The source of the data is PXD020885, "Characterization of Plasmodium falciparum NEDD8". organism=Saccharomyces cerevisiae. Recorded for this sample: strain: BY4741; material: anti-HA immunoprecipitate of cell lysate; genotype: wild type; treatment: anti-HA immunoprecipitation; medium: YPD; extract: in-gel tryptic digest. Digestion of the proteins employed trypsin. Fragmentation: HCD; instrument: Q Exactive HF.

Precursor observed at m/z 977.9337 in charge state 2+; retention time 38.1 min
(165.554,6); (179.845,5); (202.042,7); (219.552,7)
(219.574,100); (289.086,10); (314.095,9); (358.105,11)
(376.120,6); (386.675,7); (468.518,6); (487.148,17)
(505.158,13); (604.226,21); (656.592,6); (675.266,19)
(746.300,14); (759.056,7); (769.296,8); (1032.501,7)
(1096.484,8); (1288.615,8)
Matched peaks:
769.296: y7
1096.484: y10 +VID
289.086: b2 +(+42.01)-MD
376.120: b3 +S
505.158: b4 +E
604.226: b5 +V
675.266: b6 +A
746.300: b7 +A
358.105: b3-H2O
487.148: b4-H2O
Top candidate: (+42.01)-MDSEVAALVIDNGSGM(+15.99)C(+57.02)K (prob. 90%)
Modifications: acetylation on the N-terminus, oxidation on M16 and carbamidomethylation on C17; Chemical formula: C78H131N21O31S3; Calculated monoisotopic mass: 1953.8482 Da; Mass error: +2.4 ppm; Bonds covered: 8 of 17; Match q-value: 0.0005